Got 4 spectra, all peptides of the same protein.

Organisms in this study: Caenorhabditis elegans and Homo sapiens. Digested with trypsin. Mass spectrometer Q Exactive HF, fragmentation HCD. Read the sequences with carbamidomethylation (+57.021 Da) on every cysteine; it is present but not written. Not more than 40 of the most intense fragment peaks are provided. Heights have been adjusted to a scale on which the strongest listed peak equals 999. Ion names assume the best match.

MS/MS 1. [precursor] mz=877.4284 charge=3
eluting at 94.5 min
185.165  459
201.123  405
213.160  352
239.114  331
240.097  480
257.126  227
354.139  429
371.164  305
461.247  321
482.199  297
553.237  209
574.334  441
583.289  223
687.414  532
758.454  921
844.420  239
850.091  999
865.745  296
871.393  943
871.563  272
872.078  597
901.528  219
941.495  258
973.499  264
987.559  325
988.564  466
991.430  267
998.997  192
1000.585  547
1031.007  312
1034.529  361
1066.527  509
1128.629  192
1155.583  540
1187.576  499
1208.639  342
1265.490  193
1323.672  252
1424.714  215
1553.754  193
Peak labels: 461.247 -> y4; 574.334 -> y5; 687.414 -> y6; 758.454 -> y7; 1000.585 -> y9; 1128.629 -> y10; 973.499 -> y17^2; 1031.007 -> y18^2; 1066.527 -> y19^2; 1187.576 -> y21^2; 257.126 -> b2; 371.164 -> b3; 941.495 -> y17-CH4SO^2; 1034.529 -> y19-CH4SO^2; 1155.583 -> y21-CH4SO^2; 239.114 -> b2-H2O; 240.097 -> b2-NH3; 354.139 -> b3-NH3; 482.199 -> b4-NH3; 553.237 -> b5-NH3
Match: QQNQADQERADM[Oxidation]AQEIALLQASR (0.99)

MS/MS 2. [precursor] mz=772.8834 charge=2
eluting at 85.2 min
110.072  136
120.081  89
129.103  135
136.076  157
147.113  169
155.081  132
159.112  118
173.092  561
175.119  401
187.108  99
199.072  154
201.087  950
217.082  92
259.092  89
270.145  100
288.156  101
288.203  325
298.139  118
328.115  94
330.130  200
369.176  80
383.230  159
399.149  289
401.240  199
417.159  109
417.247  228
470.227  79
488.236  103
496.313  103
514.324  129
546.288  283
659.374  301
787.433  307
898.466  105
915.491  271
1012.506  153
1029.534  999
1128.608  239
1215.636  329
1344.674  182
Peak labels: 175.119 -> y1; 288.203 -> y2; 417.247 -> y3; 546.288 -> y4; 659.374 -> y5; 787.433 -> y6; 915.491 -> y7; 1029.534 -> y8; 1128.608 -> y9; 1215.636 -> y10; 1344.674 -> y11; 201.087 -> b2; 330.130 -> b3; 417.159 -> b4; 898.466 -> y7-NH3; 1012.506 -> y8-NH3; 399.149 -> b4-H2O; 173.092 -> a2; 159.112 -> int SV-CO; 187.108 -> int SV; 199.072 -> int ES-H2O; 217.082 -> int ES; 259.092 -> int EE
Match: AEESVNQQLEELR (0.99)

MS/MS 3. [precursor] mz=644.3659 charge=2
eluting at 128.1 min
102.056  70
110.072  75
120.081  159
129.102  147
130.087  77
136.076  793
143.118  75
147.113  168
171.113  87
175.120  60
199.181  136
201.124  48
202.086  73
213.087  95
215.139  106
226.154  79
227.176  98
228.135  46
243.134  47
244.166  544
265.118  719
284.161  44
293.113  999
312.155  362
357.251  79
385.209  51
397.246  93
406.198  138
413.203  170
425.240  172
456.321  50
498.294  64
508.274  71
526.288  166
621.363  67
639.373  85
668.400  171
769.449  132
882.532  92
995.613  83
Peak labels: 147.113 -> y1; 244.166 -> y2; 357.251 -> y3; 456.321 -> y4; 668.400 -> y6; 769.449 -> y7; 882.532 -> y8; 995.613 -> y9; 293.113 -> b2; 406.198 -> b3; 129.102 -> y1-H2O; 130.087 -> y1-NH3; 226.154 -> y2-H2O; 265.118 -> a2; 199.181 -> int IL-CO; 213.087 -> int PD; 215.139 -> int LT; 227.176 -> int IL; 243.134 -> int EI; 312.155 -> int PDV; 413.203 -> int TPDV; 425.240 -> int PDVI; 102.056 -> E immonium; 136.076 -> Y immonium
Match: YEILTPDVIPK (0.99)

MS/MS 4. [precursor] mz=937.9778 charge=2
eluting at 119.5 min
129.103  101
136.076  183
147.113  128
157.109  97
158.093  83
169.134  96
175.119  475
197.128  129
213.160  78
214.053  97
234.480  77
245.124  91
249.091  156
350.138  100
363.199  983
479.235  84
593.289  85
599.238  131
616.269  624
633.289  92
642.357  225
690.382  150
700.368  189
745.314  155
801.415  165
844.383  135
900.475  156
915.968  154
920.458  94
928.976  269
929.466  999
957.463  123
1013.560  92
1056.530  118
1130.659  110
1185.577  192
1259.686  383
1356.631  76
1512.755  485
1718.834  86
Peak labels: 175.119 -> y1; 363.199 -> y3; 690.382 -> y6; 1259.686 -> y11; 1718.834 -> y15; 616.269 -> b5; 745.314 -> b6; 844.383 -> b7; 957.463 -> b8; 479.235 -> b8^2; 1056.530 -> b9; 1185.577 -> b10; 593.289 -> b10^2; 1512.755 -> b13; 157.109 -> y1-H2O; 158.093 -> y1-NH3; 245.124 -> y2-NH3; 801.415 -> y7-H2O; 900.475 -> y8-H2O; 1013.560 -> y9-H2O; 599.238 -> b5-NH3; 928.976 -> prec-H2O^2; 929.466 -> prec-NH3^2; 213.160 -> int VL
Match: RETNDEVLVELVDTSR (0.99)

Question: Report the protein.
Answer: Myosin-11 (nmy-1, Q20641, Caenorhabditis elegans).